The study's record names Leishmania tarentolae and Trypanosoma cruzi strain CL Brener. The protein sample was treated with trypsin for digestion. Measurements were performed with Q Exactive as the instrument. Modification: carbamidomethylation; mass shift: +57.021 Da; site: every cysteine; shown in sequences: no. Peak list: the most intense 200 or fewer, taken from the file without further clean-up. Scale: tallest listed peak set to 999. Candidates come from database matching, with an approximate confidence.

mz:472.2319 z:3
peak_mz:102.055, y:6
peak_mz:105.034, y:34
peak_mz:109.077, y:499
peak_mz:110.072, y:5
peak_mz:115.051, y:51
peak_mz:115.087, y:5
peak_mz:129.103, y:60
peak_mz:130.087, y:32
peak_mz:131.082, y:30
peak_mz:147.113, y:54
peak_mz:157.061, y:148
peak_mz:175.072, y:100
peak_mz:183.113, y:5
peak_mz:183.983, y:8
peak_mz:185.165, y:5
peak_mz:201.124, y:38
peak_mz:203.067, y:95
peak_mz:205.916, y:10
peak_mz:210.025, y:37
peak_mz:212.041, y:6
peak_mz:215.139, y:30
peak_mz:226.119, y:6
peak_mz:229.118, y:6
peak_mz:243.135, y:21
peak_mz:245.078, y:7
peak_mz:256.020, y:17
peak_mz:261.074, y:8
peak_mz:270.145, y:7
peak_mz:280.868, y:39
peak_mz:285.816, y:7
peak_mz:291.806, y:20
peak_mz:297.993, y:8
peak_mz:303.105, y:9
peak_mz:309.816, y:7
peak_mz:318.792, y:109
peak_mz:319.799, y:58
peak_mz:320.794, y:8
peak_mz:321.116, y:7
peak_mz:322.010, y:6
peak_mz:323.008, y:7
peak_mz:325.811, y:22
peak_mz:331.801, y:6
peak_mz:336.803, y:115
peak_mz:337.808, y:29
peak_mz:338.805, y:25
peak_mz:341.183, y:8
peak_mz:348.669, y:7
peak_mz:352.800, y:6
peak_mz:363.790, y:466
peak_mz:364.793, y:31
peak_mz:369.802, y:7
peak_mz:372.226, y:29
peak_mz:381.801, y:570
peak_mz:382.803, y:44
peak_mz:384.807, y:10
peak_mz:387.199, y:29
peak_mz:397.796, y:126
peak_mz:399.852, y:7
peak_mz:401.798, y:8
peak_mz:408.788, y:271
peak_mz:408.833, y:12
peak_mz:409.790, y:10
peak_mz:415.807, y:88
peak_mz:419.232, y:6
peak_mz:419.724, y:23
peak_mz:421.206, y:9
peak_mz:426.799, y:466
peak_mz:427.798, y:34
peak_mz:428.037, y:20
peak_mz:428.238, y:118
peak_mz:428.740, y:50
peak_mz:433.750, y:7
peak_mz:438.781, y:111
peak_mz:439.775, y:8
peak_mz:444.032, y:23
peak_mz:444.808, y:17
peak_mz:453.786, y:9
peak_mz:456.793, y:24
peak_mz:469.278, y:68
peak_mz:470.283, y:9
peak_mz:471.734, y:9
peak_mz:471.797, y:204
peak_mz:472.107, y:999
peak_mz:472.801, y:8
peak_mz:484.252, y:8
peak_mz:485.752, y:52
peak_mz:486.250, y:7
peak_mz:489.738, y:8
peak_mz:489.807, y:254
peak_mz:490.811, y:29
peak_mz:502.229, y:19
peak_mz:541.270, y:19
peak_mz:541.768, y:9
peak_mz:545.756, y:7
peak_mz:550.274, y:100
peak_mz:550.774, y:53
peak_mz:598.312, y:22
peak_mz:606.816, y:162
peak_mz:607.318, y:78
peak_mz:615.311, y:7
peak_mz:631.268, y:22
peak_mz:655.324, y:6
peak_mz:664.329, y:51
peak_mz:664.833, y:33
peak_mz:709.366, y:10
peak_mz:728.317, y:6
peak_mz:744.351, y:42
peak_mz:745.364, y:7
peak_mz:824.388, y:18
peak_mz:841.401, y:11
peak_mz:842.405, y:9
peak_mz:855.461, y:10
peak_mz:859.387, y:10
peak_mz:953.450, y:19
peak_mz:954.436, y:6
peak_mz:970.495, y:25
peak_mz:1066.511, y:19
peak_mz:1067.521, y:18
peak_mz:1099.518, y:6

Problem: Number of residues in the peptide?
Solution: 12 residues long.

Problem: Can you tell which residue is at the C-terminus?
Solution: Lysine, i.e. K.

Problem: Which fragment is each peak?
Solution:
ion	m/z
y1 +K	147.11
y3 +PQ	372.23
y4 +P	469.28
y7 +TRE	855.46
y7++	428.24
y8 +D	970.50
y8++	485.75
y9++ +E	550.27
y10++ +L	606.82
y11++ +D	664.33
b2 +SD	203.07
y1-H2O	129.10
y1-NH3	130.09
y7-H2O++	419.23
y7-NH3++	419.72
y9-H2O++	541.27
y11-H2O++	655.32
a2	175.07
Imm-E	102.06
y7++ iso1	428.74
y4 iso1	470.28
y8++ iso1	486.25
y9-H2O++ iso1	541.77
y9++ iso1	550.77
y10++ iso1	607.32
y11++ iso1	664.83

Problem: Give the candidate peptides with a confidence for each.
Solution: SDLEDTREPPQK
P(correct): 99%